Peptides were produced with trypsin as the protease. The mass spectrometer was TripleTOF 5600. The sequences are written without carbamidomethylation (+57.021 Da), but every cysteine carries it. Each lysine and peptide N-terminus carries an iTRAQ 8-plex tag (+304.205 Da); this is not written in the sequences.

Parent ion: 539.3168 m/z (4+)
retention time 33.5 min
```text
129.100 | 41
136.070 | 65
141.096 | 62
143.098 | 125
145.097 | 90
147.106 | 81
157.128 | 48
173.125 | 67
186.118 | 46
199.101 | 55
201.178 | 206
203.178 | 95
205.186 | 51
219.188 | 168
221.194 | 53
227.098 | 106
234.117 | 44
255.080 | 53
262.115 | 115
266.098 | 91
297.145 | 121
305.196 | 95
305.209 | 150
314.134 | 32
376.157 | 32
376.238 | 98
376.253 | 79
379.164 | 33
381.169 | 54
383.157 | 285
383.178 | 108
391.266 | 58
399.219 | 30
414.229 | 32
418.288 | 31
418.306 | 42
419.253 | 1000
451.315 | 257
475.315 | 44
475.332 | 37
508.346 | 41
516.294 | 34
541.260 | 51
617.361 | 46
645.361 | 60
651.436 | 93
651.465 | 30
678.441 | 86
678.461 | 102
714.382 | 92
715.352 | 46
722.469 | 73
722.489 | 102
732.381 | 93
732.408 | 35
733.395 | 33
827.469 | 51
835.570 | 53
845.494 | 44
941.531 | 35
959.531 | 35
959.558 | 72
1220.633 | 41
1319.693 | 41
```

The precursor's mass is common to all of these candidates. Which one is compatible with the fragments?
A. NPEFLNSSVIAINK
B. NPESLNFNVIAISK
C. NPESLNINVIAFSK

Selected: B, NPESLNFNVIAISK.

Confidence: very strong, 99%
Explained peaks: b1 419.253 | y1 451.315 | b4 732.381 | y3 651.436 | b4-H2O 714.382 | y4 722.469 | b3 645.361 | a1 391.266 | y5 835.570 | b5-H2O 827.469 | int. PESLN 541.260 | a3 617.361 | b4-NH3 715.352 | b8 1220.633 | b9 1319.693 | int. PES 314.134 | y5(2+) 418.288